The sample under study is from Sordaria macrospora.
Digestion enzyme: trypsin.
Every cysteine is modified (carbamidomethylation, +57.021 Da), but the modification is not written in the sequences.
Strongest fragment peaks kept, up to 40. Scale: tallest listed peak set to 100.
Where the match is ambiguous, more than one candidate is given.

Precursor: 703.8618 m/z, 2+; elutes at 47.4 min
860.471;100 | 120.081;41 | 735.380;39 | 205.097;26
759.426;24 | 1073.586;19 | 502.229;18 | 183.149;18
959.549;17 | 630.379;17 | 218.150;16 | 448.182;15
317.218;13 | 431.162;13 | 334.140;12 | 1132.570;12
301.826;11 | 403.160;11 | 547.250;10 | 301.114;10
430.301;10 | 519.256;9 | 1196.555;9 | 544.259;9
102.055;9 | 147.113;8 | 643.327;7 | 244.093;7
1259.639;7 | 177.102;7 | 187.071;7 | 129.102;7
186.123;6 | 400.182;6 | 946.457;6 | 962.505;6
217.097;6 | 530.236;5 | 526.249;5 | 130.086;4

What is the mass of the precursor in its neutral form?
1405.709 Da, i.e. (m/z − 1.00728) × 2.

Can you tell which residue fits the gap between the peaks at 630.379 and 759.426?
Spacing 129.047 -> glutamate (E), residue mass 129.043.

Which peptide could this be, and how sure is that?
FGENVTEAELVAK [almost certain]

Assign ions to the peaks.
860.471: y8, 120.081: immonium F, 205.097: b2, 759.426: y7, 1073.586: y10, 959.549: y9, 630.379: y6, 218.150: y2, 448.182: b4, 317.218: y3, 431.162: b4-NH3, 334.140: b3, 547.250: b5, 301.114: internal GEN, 430.301: y4, 519.256: a5, 102.055: immonium E, 147.113: y1, 244.093: internal EN, 1259.639: y12, 177.102: a2, 187.071: internal GE, 129.102: y1-H2O, 400.182: internal GENV, 130.086: y1-NH3